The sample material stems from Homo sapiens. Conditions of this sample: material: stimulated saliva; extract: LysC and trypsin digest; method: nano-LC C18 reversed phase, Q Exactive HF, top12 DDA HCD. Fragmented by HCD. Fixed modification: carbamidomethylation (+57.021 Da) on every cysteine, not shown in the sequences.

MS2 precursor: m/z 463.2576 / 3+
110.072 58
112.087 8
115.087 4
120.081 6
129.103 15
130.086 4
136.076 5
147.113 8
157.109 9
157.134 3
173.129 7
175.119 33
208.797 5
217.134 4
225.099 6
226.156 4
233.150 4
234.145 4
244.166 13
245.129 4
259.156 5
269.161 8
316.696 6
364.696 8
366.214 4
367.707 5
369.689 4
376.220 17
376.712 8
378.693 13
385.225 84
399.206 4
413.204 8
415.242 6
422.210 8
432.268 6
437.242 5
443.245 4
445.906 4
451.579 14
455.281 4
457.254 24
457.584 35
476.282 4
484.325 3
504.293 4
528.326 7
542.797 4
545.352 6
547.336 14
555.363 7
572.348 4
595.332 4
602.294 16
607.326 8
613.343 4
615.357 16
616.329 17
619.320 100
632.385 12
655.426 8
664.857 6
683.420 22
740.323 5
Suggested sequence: RFISDHSITRR
How sure: confident
Mods: none
Elemental formula: C59H98N22O17
Theoretical neutral mass: 1386.7480 Da
Error: +2.1 ppm
Explained intensity: 70%
Bond coverage: 8 of 10
Measured neutral mass: 1386.751 Da
Order not shown by the fragments: I3-S4, T9-R10
Marked peaks:
110.072 58 immonium H
112.087 8 immonium R-NH3
115.087 4 unknown
120.081 6 immonium F
129.103 15 unknown
130.086 4 unknown
136.076 5 unknown
147.113 8 unknown
157.109 9 y1-H2O+
157.134 3 unknown
173.129 7 unknown
175.119 33 y1+
208.797 5 unknown
217.134 4 unknown
225.099 6 internal HS
226.156 4 unknown
233.150 4 unknown
234.145 4 unknown
244.166 13 unknown
245.129 4 unknown
259.156 5 unknown
269.161 8 unknown
316.696 6 y5++
364.696 8 unknown
366.214 4 unknown
367.707 5 unknown
369.689 4 b6-H2O++
376.220 17 y6-H2O++
376.712 8 y6-NH3++
378.693 13 b6++
385.225 84 y6++
399.206 4 unknown
413.204 8 b7-H2O++
415.242 6 y3-NH3+
422.210 8 b7++
432.268 6 y3+
437.242 5 unknown
443.245 4 unknown
445.906 4 unknown
451.579 14 unknown
455.281 4 unknown
457.254 24 prec-H2O+++
457.584 35 prec-NH3+++
476.282 4 unknown
484.325 3 unknown
504.293 4 b4+
528.326 7 y4-NH3+
542.797 4 y9++
545.352 6 y4+
547.336 14 unknown
555.363 7 unknown
572.348 4 unknown
595.332 4 unknown
602.294 16 b5-NH3+
607.326 8 b10++
613.343 4 unknown
615.357 16 y5-NH3+
616.329 17 y10++
619.320 100 b5+
632.385 12 y5+
655.426 8 unknown
664.857 6 unknown
683.420 22 unknown
740.323 5 unknown